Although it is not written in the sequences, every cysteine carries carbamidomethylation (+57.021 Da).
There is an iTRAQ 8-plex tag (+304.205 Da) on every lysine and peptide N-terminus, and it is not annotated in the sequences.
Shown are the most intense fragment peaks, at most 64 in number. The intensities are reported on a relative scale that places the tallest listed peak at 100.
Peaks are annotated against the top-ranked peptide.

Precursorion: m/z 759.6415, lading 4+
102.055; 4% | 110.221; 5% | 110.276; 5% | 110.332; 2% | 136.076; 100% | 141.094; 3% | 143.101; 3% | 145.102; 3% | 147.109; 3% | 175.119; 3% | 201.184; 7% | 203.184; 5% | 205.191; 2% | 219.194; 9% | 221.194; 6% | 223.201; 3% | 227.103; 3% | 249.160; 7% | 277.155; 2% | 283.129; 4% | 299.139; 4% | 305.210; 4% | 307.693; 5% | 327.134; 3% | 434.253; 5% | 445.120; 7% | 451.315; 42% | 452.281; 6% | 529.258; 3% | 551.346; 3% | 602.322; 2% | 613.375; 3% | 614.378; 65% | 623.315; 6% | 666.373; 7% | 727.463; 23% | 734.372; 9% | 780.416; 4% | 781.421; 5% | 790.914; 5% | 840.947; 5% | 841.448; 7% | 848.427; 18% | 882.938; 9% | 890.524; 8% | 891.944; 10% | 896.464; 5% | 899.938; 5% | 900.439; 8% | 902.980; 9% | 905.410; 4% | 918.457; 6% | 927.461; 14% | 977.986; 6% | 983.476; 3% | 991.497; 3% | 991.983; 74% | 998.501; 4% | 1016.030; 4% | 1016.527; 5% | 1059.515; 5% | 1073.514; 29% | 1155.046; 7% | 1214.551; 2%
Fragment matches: 136.076 = imm Y; 991.983 = b15++; 614.378 = y2; 451.315 = y1; 1073.514 = b16++; 727.463 = y3; 848.427 = b12++; 927.461 = b14++; 891.944 = b13++; 734.372 = b10++; 882.938 = b13-H2O++; 890.524 = y4; 249.160 = int. YL-CO; 666.373 = b3; 1155.046 = b17++; 452.281 = b1; 918.457 = b14-H2O++; 790.914 = b11++; 307.693 = y2++; 299.139 = int. YY-CO; 102.055 = imm E; 780.416 = b4; 305.210 = intact tag; 983.476 = b15-NH3++; 551.346 = b2; 327.134 = int. YY; 277.155 = int. YL
Shortlist:
1. FVDNISSREDIDSAEYYLYK (99%)
Mods: only the fixed ones | Formula: C123[13C]14H207N31[15N]2O44 | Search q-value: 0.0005 | Precursor neutral mass: 3034.537 Da | Order not fixed by the main ion series: I5-D10

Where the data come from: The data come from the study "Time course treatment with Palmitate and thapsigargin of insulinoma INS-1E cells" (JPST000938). The sample analysed here came from Rattus rattus. Experimental condition: material: INS-1E insulinoma cells; strain: INS-1E. Digestion protease: trypsin. MS instrument: LTQ Orbitrap Velos | fragmentation: HCD.